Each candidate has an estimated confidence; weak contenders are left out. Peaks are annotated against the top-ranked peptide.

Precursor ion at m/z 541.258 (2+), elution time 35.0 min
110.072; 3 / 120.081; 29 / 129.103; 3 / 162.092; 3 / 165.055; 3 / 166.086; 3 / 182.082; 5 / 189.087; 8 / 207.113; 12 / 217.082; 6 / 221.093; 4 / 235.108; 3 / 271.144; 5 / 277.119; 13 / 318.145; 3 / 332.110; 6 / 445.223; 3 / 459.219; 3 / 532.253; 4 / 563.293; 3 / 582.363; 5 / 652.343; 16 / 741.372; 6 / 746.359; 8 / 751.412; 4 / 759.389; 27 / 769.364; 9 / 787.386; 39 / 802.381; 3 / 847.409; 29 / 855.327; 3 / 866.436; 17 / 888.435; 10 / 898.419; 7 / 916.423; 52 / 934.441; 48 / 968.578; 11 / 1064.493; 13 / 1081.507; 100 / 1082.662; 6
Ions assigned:
m/z 166.086: y1
m/z 746.359: y6
m/z 847.409: y7
m/z 934.441: y8
m/z 235.108: b2
m/z 563.293: b5
m/z 787.386: b7
m/z 916.423: b8
m/z 277.119: y2-H2O
m/z 318.145: b3-H2O
m/z 898.419: b8-H2O
m/z 207.113: a2
m/z 759.389: a7
m/z 888.435: a8
m/z 532.253: precursor-H2O++
m/z 1081.507: precursor
m/z 189.087: int. ST
m/z 110.072: immonium H
m/z 120.081: immonium F
Candidate peptides:
1) FSTARSHEF: 99%
Modifications: none | Theoretical neutral mass: 1080.4989 Da | Bond coverage: 6 of 8 | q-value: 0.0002 | Organism: Homo sapiens | Observed mass: 1080.501 Da | Order taken from the database: A4-R5, S6-H7
Apparently also in the isolation window: SEDVSQRVY, 2+, precursor 541.76. Ions: y1 182.082, b2 217.082, b3 332.110, y5 652.343, y6 751.412, y7 866.436

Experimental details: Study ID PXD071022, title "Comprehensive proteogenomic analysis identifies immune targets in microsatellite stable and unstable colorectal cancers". The sample was prepared from Homo sapiens. Experimental condition: material: primary tumor tissue (colon); clinical group: colorectal signet ring cell carcinoma; extract: HLA class I peptides (W6/32 immunoprecipitation). Keep in mind that nobody digested this sample with a protease before measuring it. The spectra were recorded on Orbitrap Ascend.